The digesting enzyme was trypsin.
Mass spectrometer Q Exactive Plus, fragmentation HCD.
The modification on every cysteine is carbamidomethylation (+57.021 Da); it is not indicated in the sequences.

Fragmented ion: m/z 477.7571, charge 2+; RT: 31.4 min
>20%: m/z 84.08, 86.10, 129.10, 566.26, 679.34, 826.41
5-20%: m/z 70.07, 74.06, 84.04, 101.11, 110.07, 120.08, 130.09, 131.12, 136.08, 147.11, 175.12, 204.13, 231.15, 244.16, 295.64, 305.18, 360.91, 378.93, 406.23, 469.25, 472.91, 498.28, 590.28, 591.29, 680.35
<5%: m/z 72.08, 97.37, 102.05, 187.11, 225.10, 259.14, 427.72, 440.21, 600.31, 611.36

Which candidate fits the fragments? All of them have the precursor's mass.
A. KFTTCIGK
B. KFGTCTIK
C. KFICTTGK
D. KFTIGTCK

C.

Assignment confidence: confident
Peak identities: 84.08 imm. K-NH3; 129.10 y1-H2O; 86.10 imm. L/I; 826.41 y7; 679.34 y6; 566.26 y5; 469.25 precursor-NH3²⁺; 147.11 y1; 204.13 y2; 305.18 y3; 406.23 y4; 101.11 a1; 130.09 y1-NH3; 74.06 imm. T; 120.08 imm. F; 259.14 b2-NH3; 187.11 y2-NH3